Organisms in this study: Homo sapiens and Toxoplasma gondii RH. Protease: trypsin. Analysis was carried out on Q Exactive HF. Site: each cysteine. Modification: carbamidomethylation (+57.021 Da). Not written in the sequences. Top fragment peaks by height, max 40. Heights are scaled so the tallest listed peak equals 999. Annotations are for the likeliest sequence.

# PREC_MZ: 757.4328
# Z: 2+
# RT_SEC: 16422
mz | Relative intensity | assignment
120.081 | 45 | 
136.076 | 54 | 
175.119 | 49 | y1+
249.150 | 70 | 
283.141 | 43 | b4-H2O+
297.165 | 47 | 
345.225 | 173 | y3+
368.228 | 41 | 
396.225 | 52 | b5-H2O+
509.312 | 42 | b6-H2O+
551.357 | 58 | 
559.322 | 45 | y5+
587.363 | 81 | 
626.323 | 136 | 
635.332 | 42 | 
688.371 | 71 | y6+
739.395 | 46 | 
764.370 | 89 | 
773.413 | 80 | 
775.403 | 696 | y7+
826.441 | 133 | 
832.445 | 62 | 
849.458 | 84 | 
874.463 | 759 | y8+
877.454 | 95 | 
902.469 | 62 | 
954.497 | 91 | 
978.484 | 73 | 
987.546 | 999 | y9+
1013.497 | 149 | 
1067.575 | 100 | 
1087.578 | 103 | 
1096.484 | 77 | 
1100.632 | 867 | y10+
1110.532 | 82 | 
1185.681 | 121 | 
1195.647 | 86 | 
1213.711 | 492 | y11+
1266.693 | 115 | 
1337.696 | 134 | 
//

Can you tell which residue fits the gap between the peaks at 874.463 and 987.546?
The residue mass of leucine or isoleucine (L/I) is 113.084, which matches the gap of 113.083.

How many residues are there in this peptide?
15 residues in total.

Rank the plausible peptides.
GGSVLLLVSEVDGLR
Certainty: 0.99
Apparently also in the isolation window: IYQTFVALAAQLQSIHENVK (3+), giving 626.323 -> y5+, 826.441 -> y7+, 954.497 -> y8+, 1195.647 -> y10+